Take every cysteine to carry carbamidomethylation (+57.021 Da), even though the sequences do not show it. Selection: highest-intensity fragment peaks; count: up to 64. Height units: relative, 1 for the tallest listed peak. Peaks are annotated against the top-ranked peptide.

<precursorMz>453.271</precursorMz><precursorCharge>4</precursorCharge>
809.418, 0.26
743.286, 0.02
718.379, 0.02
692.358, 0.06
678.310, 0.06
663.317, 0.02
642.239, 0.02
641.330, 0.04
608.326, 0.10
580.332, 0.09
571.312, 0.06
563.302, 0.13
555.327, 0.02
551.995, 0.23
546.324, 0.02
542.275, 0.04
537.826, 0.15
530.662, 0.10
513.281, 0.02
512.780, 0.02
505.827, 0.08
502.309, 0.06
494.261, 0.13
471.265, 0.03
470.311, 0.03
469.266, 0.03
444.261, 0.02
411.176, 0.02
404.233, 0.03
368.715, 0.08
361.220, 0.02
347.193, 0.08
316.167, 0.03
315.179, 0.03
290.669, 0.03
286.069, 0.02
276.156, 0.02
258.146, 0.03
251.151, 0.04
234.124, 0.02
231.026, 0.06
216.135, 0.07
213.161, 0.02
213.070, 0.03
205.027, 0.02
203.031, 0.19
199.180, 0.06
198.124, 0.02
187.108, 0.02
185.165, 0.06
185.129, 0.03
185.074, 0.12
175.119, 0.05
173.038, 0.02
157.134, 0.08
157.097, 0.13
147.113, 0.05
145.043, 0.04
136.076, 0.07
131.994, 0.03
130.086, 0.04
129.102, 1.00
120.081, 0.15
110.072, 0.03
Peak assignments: 175.119 y1 +R; 361.220 y3 +VS; 502.309 y8^2; 537.826 y9^2 +A; 551.995 y14^3; 157.097 b2 +GV; 471.265 b5 +GTR; 608.326 b6 +H; 368.715 b7^2 +K; 404.233 b8^2 +A; 470.311 y8-64^2; 505.827 y9-64^2; 129.102 a2; 580.332 a6; 157.134 int AL-28; 185.129 int AL; 187.108 int VS; 258.146 int VGT; 315.179 int GTR; 110.072 immonium H
Peptide call: GVGTRHKALIRIM[Oxidation]VSR
Confidence: 90%
Modified residues: oxidation on M13
Formula: C77H140N28O20S
Theoretical neutral mass: 1809.0519 Da
Precursor neutral mass: 1809.055 Da
Order not fixed by the main ion series: G1-V2, G3-R5, L9-M13, V14-S15

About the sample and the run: Source organism: Homo sapiens. The enzyme used for digestion was trypsin. MS/MS fragmentation: HCD.